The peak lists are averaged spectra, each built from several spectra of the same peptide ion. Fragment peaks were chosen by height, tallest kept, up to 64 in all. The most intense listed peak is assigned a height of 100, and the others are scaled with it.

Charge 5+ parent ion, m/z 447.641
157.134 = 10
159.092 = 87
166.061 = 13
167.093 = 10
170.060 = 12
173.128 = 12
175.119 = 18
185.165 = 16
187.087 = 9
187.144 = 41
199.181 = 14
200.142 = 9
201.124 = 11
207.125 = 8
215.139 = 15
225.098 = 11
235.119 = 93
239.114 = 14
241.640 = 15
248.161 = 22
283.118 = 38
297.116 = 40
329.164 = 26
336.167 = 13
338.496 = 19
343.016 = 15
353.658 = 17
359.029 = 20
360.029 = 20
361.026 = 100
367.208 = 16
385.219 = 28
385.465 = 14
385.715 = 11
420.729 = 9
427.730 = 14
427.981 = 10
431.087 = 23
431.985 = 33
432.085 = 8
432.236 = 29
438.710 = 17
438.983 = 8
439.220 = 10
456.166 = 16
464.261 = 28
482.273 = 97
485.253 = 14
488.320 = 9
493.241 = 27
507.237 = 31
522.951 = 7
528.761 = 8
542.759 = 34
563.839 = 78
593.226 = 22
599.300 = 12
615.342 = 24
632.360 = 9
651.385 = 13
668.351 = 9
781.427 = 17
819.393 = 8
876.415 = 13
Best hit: HSC[Carbamidomethyl]AHLLGHAIKQLWPHTK
Estimated probability: 99%
Modified residues: carbamidomethylation on C3; Molecular formula: C101H156N32O24S; Monoisotopic mass: 2233.1691 Da; Share of listed intensity explained: 40%; Cleavages seen: 14 of 18; Taxon: Escherichia coli; Order taken from the database: H1-S2, C3-A4, K12-Q13, T18-K19
Labelled peaks:
159.092 W immonium
225.098 b2
241.640 y4(2+)
248.161 y2
297.116 b5(2+)
336.167 internal PHT
338.496 b9(3+)
353.658 b6(2+)
367.208 y3-18
385.219 y3
438.710 b8(2+)
456.166 b4
464.261 y4-18
482.273 y4
485.253 b13(3+)
507.237 b9(2+)
522.951 b14(3+)
542.759 b10(2+)
593.226 b5
599.300 b11(2+)
668.351 y5
819.393 b7
876.415 b8

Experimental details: Organism of origin: Escherichia coli. Peptides were fragmented with HCD.